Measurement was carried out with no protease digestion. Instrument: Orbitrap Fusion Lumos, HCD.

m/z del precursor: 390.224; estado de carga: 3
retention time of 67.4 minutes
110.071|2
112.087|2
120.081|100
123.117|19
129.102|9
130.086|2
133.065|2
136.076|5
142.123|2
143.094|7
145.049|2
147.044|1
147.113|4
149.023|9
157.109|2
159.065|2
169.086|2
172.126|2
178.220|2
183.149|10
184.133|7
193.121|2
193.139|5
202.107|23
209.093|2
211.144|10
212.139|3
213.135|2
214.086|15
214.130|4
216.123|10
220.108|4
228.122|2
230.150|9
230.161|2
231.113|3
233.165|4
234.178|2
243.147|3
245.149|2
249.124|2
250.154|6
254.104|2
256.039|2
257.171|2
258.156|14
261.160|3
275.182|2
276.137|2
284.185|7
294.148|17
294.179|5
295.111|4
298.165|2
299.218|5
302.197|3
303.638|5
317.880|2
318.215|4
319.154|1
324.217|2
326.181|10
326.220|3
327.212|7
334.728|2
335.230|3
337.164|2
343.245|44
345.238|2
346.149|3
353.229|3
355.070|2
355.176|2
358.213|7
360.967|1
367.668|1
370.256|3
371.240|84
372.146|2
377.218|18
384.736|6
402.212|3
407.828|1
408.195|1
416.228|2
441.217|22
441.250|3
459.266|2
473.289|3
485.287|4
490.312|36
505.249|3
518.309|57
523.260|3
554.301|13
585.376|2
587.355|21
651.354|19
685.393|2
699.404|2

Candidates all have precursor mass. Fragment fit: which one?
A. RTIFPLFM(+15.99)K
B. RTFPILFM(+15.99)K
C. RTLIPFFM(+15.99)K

A, namely RTIFPLFM(+15.99)K. Matches among the b and y ions: 9 for A, 5 for B and 5 for C.

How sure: very high, 99%
Fragment ions: immonium R-NH3 112.087 | immonium F 120.081 | y1-H2O+ 129.102 | y1-NH3+ 130.086 | y1+ 147.113 | int(PL-CO) 183.149 | int(PL) 211.144 | y2-CH4SO+ 230.150 | a2+ 230.161 | int(IF-CO) 233.165 | b2+ 258.156 | int(IF) 261.160 | y2-H2O+ 276.137 | y2+ 294.148 | y5-CH4SO++ 294.179 | int(FM(+15.99)) 295.111 | y5++ 326.181 | a3+ 343.245 | b3-H2O+ 353.229 | int(IFP) 358.213 | b3+ 371.240 | y3-CH4SO+ 377.218 | int(LFM(+15.99)) 408.195 | y3+ 441.217 | a4+ 490.312 | int(PLFM(+15.99)) 505.249 | b4+ 518.309 | y4+ 554.301 | y5-CH4SO+ 587.355 | y5+ 651.354